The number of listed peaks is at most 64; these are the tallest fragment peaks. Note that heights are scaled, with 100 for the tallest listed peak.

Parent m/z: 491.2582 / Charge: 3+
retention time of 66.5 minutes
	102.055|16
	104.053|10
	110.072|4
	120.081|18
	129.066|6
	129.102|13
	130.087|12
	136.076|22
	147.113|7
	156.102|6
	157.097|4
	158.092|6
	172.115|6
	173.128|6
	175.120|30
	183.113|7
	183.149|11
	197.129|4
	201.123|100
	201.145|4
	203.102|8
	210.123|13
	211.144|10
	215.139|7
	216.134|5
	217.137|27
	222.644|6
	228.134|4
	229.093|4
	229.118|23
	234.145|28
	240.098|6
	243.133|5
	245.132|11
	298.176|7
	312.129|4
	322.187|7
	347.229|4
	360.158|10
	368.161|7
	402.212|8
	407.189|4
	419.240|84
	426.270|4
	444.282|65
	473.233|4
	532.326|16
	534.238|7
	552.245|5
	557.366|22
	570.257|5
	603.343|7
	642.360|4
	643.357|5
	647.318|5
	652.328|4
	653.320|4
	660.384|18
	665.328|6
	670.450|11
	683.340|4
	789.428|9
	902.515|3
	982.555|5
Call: TTFGYLEQIPFR, probability 0.99
Mods: none
Bonds covered: 9 of 11
Measured neutral mass: 1470.753 Da
Ion assignments: Imm-E (102.055); Imm-F (120.081); Imm-Y (136.076); y1-NH3 (158.092); y1 (175.120); b2 (203.102); y3 2+ (210.123); y2 (322.187); int. FGY (368.161); y3-NH3 (402.212); b4 (407.189); y3 (419.240); y4 (532.326); b5-H2O (552.245); b5 (570.257); y5-NH3 (643.357); y5 (660.384); b6-H2O (665.328); b6 (683.340); y6 (789.428); y7 (902.515)
Probably mixed in: DIMINNTLIPISK (3+), giving y1 (147.113); b2 (229.118); y2 (234.145); y3 (347.229); b3 (360.158); y4 (444.282); y5 (557.366); y6 (670.450)

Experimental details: The sample under study is from Maribacter sp. MAR_2009_72. The proteins underwent trypsin digestion. The peptide ions were fragmented by HCD; the mass spectrometer was Q Exactive HF.